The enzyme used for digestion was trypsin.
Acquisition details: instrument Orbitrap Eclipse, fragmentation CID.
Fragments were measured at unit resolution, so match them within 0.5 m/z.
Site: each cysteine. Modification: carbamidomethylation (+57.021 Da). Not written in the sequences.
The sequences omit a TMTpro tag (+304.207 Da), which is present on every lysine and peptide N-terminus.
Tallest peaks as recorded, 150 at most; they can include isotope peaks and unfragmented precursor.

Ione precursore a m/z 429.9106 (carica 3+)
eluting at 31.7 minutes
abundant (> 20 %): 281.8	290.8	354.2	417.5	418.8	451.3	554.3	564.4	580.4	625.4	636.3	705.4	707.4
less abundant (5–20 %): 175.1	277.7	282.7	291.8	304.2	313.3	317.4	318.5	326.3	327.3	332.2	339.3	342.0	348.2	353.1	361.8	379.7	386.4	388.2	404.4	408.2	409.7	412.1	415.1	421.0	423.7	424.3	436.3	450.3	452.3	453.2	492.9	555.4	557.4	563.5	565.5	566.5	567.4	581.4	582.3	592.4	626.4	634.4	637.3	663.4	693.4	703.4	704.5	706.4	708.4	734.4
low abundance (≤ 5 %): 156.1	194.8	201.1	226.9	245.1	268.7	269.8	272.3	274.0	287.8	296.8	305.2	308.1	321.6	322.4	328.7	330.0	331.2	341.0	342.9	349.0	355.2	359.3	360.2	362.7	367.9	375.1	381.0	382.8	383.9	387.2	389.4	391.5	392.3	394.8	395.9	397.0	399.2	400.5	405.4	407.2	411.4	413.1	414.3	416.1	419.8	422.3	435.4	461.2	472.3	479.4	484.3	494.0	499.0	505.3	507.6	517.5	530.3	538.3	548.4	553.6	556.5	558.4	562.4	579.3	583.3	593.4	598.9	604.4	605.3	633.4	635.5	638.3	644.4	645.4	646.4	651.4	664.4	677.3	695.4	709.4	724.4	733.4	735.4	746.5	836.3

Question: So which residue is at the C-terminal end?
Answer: Arginine, symbol R.

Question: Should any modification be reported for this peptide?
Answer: None to report.

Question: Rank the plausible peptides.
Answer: MQVAHLER
Probability: 0.99
Lower-ranked matches: none close

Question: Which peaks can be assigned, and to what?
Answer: 175.1 y1 | 277.7 y4++ | 313.3 y5++ | 408.2 a1 | 436.3 b1 or b5++ | 554.3 y4 | 555.4 y4 13C | 557.4 b7++ | 564.4 b2 | 565.5 b2 13C | 625.4 y5 | 626.4 y5 13C | 663.4 b3 | 664.4 b3 13C | 707.4 y6-NH3 | 708.4 y6-NH3 13C | 724.4 y6 | 734.4 b4 | 735.4 b4 13C

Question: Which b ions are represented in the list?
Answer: b2, b3, b4 and b7.

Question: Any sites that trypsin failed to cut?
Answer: Zero.